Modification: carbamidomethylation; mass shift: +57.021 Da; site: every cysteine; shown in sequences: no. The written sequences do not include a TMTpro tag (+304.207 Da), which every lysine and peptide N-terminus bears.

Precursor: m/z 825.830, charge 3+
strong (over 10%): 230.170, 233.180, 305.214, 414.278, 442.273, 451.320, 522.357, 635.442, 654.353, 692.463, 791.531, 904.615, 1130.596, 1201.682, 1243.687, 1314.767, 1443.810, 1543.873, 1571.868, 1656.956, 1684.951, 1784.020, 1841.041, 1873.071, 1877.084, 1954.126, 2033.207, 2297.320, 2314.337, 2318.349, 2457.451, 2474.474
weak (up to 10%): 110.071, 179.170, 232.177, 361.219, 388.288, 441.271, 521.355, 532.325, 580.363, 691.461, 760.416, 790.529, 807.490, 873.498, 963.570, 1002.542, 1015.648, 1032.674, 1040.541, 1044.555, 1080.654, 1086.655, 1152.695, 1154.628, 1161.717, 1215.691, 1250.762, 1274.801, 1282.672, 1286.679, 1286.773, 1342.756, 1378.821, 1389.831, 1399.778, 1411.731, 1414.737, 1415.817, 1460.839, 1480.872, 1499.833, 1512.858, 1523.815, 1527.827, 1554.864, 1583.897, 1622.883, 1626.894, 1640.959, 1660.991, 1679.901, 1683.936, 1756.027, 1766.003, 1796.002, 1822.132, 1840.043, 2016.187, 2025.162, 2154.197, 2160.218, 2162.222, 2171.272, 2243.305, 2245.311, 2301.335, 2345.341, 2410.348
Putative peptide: HPDKDLEQLVGIAK
Chance of being right: 0.99
PTMs: only the fixed ones
Calculated mass: 2474.4678 Da
Backbone bonds with an ion: 12 of 13
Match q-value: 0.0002
Organism: Rattus norvegicus
Residues the ladder does not order: P2-D3
Explained peaks:
b8 1571.868
y4 692.463
b9 1684.951
b1 442.273
y2 522.357
b7 1443.810
b10 1784.020
b5 1201.682
y5 791.531
b11 1841.041
y1 451.320
a1 414.278
a9 1656.956
a8 1543.873
y6 904.615
b3 654.353
b6 1314.767
cleaved tag 305.214
b12 1954.126
y3 635.442
y11 1822.132
y7 1032.674
y9 1274.801
internal PDKDLE 1002.542
b13 2025.162
internal PDKD 760.416
y8 1161.717
a7 1415.817
a10 1756.027
y13-H2O 2016.187
y7-NH3 1015.648
immonium H 110.071
b4 1086.655
b10-H2O 1766.003
internal PDKDL 873.498
a6 1286.773
y10 1389.831

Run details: Sample: Rattus norvegicus. Sample details: material: hippocampus; time: aged (70 weeks old at start); tmt mix: ethanol gavage and water gavage rats; fraction: 6. The peptides result from digestion with trypsin. Instrument | Q Exactive HF.